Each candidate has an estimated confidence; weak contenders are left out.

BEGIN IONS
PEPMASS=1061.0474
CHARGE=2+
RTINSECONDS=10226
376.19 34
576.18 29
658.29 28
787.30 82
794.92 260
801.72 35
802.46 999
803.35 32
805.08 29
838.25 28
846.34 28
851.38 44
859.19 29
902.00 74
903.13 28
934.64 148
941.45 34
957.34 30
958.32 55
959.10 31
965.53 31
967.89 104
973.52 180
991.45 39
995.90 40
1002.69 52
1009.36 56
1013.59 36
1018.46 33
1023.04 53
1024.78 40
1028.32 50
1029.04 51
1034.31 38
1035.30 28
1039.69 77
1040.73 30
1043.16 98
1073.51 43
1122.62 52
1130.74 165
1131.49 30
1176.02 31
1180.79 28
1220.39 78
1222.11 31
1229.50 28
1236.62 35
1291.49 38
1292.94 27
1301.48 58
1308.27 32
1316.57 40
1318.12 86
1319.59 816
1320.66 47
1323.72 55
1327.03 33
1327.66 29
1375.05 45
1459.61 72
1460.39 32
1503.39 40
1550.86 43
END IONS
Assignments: 376.19 y1, 576.18 y3, 658.29 b7, 787.30 b8-H2O, 802.46 y5, 803.35 y5 M+1, 941.45 y7-NH3, 973.52 b10-H2O, 991.45 b10, 1073.51 y8, 1130.74 y9, 1229.50 y10, 1301.48 b14-H2O, 1316.57 y11, 1319.59 b14, 1320.66 b14 M+1, 1550.86 y13
Putative IDs: {"[+42.0106]-ATSIGVSFSVGDGVPEAEK[+229.1629]": "high, 99%"}
Modified residues: acetylation on the N-terminus and a TMT 6/10/11-plex tag on K19
Molecular formula: C90[13C]4H150N21[15N]O33
Matched intensity: 53%
Protein's organism: Homo sapiens
Observed mass: 2120.080 Da
Order not fixed by the main ion series: A1-V6, D12-V14, P15-E16, A17-E18

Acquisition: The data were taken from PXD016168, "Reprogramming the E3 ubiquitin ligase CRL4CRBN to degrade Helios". Species of origin: Homo sapiens. Protein digestion was performed with trypsin. The mass spectrometer used was Orbitrap Fusion Lumos, with CID as the fragmentation method. Fragment masses are of low resolution, good to about 0.5 m/z.